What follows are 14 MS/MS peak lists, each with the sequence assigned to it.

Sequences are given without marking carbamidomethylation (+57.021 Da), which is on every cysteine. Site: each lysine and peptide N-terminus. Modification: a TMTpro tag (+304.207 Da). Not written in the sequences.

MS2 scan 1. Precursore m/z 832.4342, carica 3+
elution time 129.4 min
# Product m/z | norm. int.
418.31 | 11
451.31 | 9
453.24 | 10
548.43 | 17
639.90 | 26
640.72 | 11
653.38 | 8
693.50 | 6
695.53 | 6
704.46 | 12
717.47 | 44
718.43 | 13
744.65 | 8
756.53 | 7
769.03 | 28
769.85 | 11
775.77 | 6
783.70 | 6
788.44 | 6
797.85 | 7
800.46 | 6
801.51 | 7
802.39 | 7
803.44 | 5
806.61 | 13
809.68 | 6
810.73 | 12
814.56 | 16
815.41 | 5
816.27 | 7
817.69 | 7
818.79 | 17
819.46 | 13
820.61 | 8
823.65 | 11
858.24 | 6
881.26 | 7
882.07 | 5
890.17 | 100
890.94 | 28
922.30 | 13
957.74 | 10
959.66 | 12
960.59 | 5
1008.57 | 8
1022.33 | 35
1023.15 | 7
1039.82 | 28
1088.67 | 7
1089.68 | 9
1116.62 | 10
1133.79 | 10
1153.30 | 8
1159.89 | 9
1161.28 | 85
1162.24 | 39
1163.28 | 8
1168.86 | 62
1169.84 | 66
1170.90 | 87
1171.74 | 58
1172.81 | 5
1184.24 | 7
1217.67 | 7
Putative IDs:
1. ILADLEEENRNLQAEYDR (confidence 99%)
Explained intensity: 43%
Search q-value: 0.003
Protein: Dystrophin (DMD, P11532)
Organism: Homo sapiens
Assignments:
418.31,b1
453.24,y3
639.90,y10++
653.38,y5
704.46,y11++
717.47,b4
718.43,b4 iso1
744.65,b10++
769.03,y12++
801.51,b11++
858.24,b12++
890.17,y14++
922.30,b13++
957.74,b14++
959.66,b6
960.59,b6 iso1
1008.57,y8
1022.33,b15++
1039.82,y17++
1088.67,b7
1161.28,b17++
1217.67,b8

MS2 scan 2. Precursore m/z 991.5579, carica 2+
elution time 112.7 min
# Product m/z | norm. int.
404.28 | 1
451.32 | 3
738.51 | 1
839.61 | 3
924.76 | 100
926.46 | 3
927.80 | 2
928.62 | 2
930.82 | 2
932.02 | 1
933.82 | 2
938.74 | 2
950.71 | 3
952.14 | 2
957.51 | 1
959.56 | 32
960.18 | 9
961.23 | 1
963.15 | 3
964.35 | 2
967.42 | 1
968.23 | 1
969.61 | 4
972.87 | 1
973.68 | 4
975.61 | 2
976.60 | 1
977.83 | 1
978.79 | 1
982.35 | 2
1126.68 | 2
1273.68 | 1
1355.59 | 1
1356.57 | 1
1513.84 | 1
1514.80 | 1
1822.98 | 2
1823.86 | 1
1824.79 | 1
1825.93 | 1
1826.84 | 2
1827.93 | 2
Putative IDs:
1. VM[Oxidation]GTFSTVTSTVK (confidence 90%)
Explained intensity: 5%
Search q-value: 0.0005
Protein: Signal recognition particle receptor subunit alpha (SRPRA, P08240)
Organism: Homo sapiens
Assignments:
451.32,y1
839.61,y5
926.46,b6-NH3
982.35,parent-H2O++

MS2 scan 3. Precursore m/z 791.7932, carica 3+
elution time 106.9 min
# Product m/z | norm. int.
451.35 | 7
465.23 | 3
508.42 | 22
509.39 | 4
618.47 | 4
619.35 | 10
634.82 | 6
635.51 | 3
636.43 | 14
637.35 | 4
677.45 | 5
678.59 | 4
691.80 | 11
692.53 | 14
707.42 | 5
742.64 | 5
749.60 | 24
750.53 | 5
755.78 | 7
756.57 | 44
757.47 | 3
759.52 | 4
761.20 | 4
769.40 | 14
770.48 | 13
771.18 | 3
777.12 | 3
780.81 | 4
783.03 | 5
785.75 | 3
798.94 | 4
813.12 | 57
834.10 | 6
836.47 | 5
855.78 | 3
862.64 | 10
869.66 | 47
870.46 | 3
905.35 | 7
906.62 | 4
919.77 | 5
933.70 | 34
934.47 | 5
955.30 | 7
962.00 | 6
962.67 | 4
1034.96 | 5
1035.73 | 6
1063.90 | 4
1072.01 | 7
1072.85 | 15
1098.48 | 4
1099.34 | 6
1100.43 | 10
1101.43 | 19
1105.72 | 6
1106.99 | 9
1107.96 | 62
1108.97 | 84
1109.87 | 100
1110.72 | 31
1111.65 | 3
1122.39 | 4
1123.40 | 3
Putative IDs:
1. CLEEKNEILQGK (confidence 99%)
Explained intensity: 41%
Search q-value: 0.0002
Protein: Nuclear mitotic apparatus protein 1 (NUMA1, Q14980)
Organism: Homo sapiens
Assignments:
451.35,y1
465.23,b1
508.42,y2
509.39,y2 iso1
618.47,y3-H2O
619.35,y3-NH3
636.43,y3
637.35,y3 iso1
691.80,b6++
707.42,b3
749.60,y4
750.53,y4 iso1
756.57,b7++
769.40,y8++
813.12,b8++
834.10,y9++
836.47,b4
862.64,y5
869.66,b9++
933.70,b10++
955.30,y11++
1105.72,y7

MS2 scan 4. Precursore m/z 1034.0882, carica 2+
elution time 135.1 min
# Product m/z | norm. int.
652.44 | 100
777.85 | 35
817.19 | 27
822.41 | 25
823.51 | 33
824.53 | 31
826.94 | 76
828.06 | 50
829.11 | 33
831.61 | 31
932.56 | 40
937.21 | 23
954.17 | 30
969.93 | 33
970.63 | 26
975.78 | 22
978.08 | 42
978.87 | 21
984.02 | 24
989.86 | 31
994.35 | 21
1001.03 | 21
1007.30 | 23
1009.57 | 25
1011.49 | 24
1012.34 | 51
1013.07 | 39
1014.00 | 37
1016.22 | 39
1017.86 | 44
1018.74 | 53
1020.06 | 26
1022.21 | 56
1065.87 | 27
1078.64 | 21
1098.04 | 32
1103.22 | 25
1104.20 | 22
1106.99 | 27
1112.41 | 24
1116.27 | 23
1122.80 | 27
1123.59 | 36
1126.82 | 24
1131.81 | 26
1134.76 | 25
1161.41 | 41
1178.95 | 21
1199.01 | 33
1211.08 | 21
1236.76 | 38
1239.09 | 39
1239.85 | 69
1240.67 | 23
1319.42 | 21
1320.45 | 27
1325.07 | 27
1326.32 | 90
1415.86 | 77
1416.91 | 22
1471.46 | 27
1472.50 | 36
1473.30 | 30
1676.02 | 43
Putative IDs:
1. SPAGVDLSLTGLPPPVSR (confidence 90%)
Explained intensity: 17%
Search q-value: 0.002
Protein: Centrosomal protein of 131 kDa (CEP131, Q9UPN4)
Organism: Homo sapiens
Assignments:
652.44,y6
822.41,y8
831.61,b6
1123.59,y11
1236.76,y12
1415.86,b12
1416.91,b12 iso1
1676.02,y17

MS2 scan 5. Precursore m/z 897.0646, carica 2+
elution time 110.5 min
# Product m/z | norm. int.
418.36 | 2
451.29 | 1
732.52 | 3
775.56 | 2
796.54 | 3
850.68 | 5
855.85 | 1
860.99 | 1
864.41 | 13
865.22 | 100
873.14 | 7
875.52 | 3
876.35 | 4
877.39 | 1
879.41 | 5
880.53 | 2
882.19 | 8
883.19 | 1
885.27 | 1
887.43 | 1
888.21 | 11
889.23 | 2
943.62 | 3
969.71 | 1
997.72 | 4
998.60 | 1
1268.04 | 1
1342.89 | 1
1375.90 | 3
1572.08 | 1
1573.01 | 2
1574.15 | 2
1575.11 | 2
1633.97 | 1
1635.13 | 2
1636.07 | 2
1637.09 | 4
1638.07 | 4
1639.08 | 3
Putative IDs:
1. IKFPTM[Oxidation]K (confidence 90%)
Explained intensity: 16%
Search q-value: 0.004
Protein: Neuroblast differentiation-associated protein AHNAK (AHNAK, Q09666)
Organism: Homo sapiens
Assignments:
418.36,b1
796.54,y4
850.68,b2
888.21,parent-H2O++
943.62,y5
969.71,a3
997.72,b3
998.60,b3 iso1
1342.89,b6
1375.90,y6

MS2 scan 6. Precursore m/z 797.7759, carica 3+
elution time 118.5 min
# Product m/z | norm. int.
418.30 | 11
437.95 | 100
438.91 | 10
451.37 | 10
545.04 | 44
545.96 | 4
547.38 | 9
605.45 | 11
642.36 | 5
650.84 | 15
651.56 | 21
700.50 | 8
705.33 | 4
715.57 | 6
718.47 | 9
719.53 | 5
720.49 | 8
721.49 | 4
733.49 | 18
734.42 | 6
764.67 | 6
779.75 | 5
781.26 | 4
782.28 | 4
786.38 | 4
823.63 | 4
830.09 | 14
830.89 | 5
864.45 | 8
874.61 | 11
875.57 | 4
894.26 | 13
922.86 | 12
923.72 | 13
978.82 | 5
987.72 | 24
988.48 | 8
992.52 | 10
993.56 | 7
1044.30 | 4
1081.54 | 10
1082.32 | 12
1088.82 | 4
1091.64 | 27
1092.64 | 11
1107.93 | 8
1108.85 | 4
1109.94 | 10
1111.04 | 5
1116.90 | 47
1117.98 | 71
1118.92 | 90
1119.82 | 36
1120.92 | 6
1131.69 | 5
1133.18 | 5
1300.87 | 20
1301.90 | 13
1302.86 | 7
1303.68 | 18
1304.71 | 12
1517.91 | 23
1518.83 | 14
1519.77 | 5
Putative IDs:
1. IEGEMQVPDVDIRGPK (confidence 99%)
Explained intensity: 52%
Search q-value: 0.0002
Protein: Neuroblast differentiation-associated protein AHNAK (AHNAK, Q09666)
Organism: Homo sapiens
Assignments:
418.30,b1
437.95,y5++
451.37,y1
545.04,y7++
547.38,b2
605.45,y3
650.84,y9++
700.50,y10++
733.49,b4
734.42,b4 iso1
764.67,y11++
830.09,y12++
864.45,b5
874.61,y5
875.57,y5 iso1
894.26,b13++
922.86,b14++ or y14++
987.72,y15++
992.52,b6
993.56,b6 iso1
1088.82,y7
1091.64,b7
1092.64,b7 iso1
1300.87,y9
1301.90,y9 iso1
1303.68,b9
1304.71,b9 iso1
1517.91,b11
1518.83,b11 iso1

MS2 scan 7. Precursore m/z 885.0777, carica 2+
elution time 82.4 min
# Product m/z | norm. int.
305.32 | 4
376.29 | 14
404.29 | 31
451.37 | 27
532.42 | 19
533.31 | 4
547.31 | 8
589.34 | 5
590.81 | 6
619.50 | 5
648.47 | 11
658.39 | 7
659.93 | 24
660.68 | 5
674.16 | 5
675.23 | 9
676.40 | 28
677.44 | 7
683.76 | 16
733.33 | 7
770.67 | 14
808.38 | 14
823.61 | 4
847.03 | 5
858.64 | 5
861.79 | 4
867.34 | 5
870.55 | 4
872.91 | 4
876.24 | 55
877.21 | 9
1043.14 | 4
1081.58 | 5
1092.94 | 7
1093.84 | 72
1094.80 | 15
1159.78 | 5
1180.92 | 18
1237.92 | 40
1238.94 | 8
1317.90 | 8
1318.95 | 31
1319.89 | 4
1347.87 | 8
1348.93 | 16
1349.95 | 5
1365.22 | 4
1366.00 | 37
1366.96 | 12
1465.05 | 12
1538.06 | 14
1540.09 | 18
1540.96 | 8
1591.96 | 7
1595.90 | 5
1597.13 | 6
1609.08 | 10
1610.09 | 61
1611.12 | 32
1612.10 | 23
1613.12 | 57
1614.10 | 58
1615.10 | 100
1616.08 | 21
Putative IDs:
1. VQGSPLKK (confidence 95%)
Explained intensity: 48%
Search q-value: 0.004
Protein: A-kinase anchor protein 12 (AKAP12, Q02952)
Organism: Homo sapiens
Assignments:
376.29,a1
404.29,b1
451.37,y1
532.42,b2
533.31,b2 iso1
589.34,b3
619.50,y6++
648.47,a4
658.39,b4-H2O
659.93,b7++
676.40,b4
677.44,b4 iso1
683.76,y7++
858.64,a6
876.24,parent-H2O++
1093.84,y4
1094.80,y4 iso1
1180.92,y5
1237.92,y6
1238.94,y6 iso1
1318.95,b7
1319.89,b7 iso1
1347.87,y7-H2O
1348.93,y7-NH3
1349.95,y7-NH3 iso1
1366.00,y7
1366.96,y7 iso1

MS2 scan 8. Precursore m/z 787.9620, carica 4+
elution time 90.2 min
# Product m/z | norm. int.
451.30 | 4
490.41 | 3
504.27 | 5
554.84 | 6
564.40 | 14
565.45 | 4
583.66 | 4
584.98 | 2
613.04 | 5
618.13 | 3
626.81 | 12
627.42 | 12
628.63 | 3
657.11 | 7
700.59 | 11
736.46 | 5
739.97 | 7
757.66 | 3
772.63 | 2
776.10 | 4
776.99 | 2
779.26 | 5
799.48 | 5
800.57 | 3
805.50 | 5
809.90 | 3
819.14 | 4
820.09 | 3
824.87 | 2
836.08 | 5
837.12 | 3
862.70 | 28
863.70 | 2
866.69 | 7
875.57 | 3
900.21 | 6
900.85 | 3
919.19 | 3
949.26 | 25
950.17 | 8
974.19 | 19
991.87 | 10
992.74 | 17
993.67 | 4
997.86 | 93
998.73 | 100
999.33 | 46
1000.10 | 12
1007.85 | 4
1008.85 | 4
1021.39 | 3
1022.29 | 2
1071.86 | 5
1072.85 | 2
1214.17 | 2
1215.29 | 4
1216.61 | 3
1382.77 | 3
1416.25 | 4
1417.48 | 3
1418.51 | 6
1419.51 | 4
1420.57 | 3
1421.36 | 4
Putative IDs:
1. GKGGVTGSPEASISGSKGDLK (confidence 99%)
Explained intensity: 24%
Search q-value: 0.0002
Protein: Neuroblast differentiation-associated protein AHNAK (AHNAK, Q09666)
Organism: Homo sapiens
Assignments:
451.30,y1
564.40,y2
565.45,y2 iso1
626.81,b8++
700.59,y8++
736.46,y4
739.97,b10++
819.14,b12++
836.08,y11++
862.70,b19+++
875.57,b13++
919.19,b14++
949.26,y13++
992.74,y14++
1382.77,y8-NH3

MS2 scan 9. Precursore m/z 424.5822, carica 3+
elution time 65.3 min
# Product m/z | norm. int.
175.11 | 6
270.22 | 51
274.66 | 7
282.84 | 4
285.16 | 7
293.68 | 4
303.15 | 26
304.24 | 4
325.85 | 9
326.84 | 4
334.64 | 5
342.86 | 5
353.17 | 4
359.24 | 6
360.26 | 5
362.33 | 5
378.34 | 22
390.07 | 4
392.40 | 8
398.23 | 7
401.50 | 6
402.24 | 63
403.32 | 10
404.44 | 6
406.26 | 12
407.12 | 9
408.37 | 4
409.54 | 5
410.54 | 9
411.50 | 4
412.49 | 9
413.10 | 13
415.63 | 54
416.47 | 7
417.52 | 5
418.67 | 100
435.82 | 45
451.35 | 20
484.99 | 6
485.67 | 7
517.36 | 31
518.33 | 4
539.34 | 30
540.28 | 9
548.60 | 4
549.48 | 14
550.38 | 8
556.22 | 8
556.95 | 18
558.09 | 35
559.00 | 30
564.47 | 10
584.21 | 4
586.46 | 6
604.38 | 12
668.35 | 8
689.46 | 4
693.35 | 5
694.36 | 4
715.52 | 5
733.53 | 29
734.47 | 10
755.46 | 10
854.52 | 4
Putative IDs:
1. LVSEHVQR (confidence 99%)
Explained intensity: 57%
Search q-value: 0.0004
Protein: Centrosome-associated protein ALMS1 (ALMS1, Q8TCU4)
Organism: Homo sapiens
Assignments:
175.11,y1
270.22,y4++
285.16,y2-H2O
303.15,y2
325.85,y5-H2O++
334.64,y5++
378.34,y6++
402.24,y3
403.32,y3 iso1
418.67,parent-H2O+++
435.82,b5++
517.36,b2
518.33,b2 iso1
539.34,y4
540.28,y4 iso1
549.48,b7++
586.46,b3-H2O
604.38,b3
668.35,y5
733.53,b4
734.47,b4 iso1
755.46,y6
854.52,y7

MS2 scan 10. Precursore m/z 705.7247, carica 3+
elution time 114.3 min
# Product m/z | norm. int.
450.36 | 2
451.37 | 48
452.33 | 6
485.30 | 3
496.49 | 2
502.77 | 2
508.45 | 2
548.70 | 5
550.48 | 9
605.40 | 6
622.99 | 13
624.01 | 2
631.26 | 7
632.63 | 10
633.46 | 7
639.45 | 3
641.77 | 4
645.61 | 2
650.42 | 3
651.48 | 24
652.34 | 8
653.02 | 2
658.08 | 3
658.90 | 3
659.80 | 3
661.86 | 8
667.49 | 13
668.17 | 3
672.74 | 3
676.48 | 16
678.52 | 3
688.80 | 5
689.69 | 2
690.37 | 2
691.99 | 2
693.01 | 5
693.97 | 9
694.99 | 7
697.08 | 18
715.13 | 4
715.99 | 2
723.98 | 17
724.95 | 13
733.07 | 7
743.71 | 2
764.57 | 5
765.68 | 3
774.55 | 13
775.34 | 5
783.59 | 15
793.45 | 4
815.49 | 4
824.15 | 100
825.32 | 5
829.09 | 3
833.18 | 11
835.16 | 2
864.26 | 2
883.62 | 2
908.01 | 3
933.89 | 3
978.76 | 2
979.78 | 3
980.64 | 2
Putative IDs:
1. LM[Oxidation]QDLDNNSITVK (confidence 90%)
Explained intensity: 57%
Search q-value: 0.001
Protein: Pericentriolar material 1 protein (PCM1, Q15154)
Organism: Homo sapiens
Assignments:
451.37,y1
452.33,y1 iso1
550.48,y2
651.48,y3
652.34,y3 iso1
667.49,b9-H2O++
676.48,b9++ or b3-NH3
723.98,b10-H2O++
764.57,y4
765.68,y4 iso1
774.55,b11-H2O++
783.59,b11++
824.15,b12-H2O++
833.18,b12++

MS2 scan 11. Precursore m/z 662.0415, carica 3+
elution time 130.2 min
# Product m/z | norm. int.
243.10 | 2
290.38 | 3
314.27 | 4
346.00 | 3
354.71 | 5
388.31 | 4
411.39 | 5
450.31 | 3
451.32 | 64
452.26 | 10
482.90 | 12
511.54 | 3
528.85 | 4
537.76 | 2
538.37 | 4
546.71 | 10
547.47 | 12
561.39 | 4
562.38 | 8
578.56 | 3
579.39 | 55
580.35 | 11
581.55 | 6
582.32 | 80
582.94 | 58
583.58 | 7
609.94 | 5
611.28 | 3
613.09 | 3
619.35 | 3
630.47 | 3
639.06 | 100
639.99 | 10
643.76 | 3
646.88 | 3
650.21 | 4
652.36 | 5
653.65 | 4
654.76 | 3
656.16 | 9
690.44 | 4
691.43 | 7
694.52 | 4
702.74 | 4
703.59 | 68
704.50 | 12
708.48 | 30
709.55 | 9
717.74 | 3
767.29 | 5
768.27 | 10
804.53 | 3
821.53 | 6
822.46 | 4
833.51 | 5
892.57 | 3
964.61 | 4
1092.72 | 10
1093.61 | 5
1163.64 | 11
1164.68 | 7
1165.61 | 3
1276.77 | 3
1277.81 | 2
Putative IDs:
1. QLTADMQALEQK (confidence 99%)
Explained intensity: 73%
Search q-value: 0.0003
Protein: KN motif and ankyrin repeat domain-containing protein 1 (KANK1, Q14678)
Organism: Homo sapiens
Assignments:
354.71,y3++
411.39,y4++
451.32,y1
452.26,y1 iso1
482.90,b6++
546.71,b7++
561.39,y2-H2O
562.38,y2-NH3
579.39,y2
580.35,y2 iso1
582.32,b8++
619.35,a3
639.06,b9++
656.16,parent-H2O+++
691.43,y3-NH3
703.59,b10++
708.48,y3
709.55,y3 iso1
804.53,y4-NH3
821.53,y4
822.46,y4 iso1
833.51,b5
892.57,y5
964.61,b6
1092.72,b7
1093.61,b7 iso1
1163.64,b8
1164.68,b8 iso1
1276.77,b9
1277.81,b9 iso1

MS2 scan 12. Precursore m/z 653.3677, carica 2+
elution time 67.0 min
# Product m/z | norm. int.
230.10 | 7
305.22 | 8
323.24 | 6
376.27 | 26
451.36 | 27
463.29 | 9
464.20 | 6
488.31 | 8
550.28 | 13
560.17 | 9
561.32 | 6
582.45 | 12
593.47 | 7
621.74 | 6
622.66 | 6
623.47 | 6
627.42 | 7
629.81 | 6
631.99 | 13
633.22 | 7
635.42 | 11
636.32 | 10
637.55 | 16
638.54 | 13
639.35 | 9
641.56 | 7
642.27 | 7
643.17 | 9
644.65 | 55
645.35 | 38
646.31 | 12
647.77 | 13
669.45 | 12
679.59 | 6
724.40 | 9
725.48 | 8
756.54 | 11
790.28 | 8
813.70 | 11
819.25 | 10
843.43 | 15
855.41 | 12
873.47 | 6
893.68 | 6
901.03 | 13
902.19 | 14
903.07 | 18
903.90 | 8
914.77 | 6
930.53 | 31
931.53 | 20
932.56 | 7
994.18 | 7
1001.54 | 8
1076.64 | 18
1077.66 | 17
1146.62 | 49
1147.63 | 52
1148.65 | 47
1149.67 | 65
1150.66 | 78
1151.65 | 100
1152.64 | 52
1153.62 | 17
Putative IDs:
1. ASSSSMK (confidence 99%)
Explained intensity: 26%
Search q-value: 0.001
Protein: Sorting nexin-9 (SNX9, Q9Y5X1)
Organism: Homo sapiens
Assignments:
376.27,b1
451.36,y1
463.29,b2
550.28,b3
582.45,y2
644.65,parent-H2O++
645.35,parent-NH3++
669.45,y3
724.40,b5
756.54,y4
843.43,y5
855.41,b6
930.53,y6
931.53,y6 iso1

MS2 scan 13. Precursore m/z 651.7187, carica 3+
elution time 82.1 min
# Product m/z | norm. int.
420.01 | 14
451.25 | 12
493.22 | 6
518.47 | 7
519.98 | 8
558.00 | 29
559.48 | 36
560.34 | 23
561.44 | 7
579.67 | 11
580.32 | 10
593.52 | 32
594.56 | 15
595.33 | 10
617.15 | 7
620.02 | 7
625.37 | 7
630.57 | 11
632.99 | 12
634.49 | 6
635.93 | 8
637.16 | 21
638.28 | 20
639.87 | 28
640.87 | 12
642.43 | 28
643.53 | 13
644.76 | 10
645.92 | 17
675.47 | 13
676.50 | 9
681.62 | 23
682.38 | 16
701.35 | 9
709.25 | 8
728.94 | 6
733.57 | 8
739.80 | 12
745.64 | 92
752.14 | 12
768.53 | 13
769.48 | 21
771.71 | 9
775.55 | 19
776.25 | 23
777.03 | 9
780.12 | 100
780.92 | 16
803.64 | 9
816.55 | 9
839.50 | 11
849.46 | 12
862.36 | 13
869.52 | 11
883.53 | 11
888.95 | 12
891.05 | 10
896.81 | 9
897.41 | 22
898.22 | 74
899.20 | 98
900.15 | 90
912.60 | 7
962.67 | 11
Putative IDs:
1. KTFEASTEK (confidence 90%)
Explained intensity: 14%
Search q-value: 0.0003
Protein: Syntaxin-binding protein 4 (STXBP4, Q6ZWJ1)
Organism: Homo sapiens
Assignments:
420.01,b2++ or y5++
451.25,y1
493.22,b3++
558.00,b4++
580.32,y2
593.52,b5++
637.16,b6++
645.92,parent-H2O+++
752.14,b8++
768.53,y4
839.50,y5

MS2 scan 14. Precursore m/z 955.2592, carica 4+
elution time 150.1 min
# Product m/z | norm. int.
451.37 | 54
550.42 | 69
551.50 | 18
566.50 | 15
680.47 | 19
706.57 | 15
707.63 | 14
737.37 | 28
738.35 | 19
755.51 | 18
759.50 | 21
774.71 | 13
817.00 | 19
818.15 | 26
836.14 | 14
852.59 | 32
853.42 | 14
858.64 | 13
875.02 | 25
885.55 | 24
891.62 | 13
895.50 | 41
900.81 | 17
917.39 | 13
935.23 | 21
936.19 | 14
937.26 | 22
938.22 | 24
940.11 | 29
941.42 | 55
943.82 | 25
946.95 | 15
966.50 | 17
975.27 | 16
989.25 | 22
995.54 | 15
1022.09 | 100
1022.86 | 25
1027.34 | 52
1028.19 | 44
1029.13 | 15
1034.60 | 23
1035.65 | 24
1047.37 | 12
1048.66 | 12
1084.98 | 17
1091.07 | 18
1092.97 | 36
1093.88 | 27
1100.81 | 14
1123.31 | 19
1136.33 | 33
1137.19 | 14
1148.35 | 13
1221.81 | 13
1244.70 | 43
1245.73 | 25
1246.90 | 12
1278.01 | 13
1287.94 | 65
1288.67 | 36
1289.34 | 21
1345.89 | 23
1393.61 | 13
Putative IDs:
1. DILLCDPIPLDTEVTALSEDEYFSAGVVK (confidence 90%)
Explained intensity: 31%
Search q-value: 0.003
Protein: TP53-binding protein 1 (TP53BP1, Q12888)
Organism: Homo sapiens
Assignments:
451.37,y1
550.42,y2
551.50,y2 iso1
706.57,y4
759.50,b4
774.71,y11++
818.15,y12++
1027.34,b16-H2O++
1034.60,b6
1092.97,b17++
1136.33,b18++
1244.70,b8
1245.73,b8 iso1
1287.94,y21++

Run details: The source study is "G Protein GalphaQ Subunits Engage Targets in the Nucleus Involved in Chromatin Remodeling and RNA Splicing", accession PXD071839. The sample under study is from Homo sapiens. Sample details: strain: HEK293A; material: cells; extract: streptavidin pulldown of biotinylated proteins; multiplexed conditions: Galphaq(Q209L)-TurboID, Galphaq(wild type)-TurboID, TurboID-CaaX control. The proteins had been digested by trypsin. The spectra come from Orbitrap Fusion, and fragmentation was by CID. MS2 resolution: low (0.5 m/z tolerance).